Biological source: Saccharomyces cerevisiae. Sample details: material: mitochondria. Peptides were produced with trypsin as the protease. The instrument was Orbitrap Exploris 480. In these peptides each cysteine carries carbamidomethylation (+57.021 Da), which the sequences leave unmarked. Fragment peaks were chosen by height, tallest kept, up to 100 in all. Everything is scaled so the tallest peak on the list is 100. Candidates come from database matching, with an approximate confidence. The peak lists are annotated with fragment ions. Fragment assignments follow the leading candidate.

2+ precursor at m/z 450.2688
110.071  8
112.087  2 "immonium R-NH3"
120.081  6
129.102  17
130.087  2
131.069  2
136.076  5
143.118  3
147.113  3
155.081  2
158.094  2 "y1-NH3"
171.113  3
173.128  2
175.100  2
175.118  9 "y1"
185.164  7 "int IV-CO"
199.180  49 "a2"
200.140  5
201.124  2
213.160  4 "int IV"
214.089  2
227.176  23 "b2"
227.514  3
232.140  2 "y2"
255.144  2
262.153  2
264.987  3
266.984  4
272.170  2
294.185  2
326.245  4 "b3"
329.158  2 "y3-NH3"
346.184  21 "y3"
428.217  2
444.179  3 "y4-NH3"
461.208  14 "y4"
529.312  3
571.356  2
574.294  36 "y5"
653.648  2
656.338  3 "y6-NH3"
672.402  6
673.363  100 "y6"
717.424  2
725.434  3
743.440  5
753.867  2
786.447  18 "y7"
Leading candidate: IIVLDNGR
Certainty: 0.99
Modifications: none | Molecular formula: C39H70N12O12 | Monoisotopic mass: 898.5236 Da | Share of listed intensity explained: 73% | Species: Saccharomyces cerevisiae | Precursor neutral mass: 898.523 Da